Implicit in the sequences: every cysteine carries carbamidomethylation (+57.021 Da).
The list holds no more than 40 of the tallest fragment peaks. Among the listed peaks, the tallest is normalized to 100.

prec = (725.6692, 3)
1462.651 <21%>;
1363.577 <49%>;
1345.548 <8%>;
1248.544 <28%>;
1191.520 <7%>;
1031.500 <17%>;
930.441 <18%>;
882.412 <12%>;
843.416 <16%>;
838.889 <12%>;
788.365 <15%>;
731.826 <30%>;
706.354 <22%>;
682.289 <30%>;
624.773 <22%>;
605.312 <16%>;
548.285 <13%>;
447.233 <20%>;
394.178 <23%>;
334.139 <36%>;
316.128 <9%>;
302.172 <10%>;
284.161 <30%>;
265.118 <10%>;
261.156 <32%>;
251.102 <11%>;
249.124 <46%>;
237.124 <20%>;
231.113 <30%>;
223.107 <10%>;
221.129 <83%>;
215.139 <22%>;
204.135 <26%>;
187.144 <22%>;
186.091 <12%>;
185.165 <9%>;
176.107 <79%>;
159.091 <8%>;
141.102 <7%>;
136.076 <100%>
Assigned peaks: none made
Proposed peptides: unknown
Observed mass: 2173.986 Da

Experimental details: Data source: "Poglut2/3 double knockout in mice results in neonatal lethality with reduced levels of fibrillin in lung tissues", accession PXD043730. organism=Mus musculus. Proteolytic enzyme: trypsin. Acquisition: HCD on Q Exactive.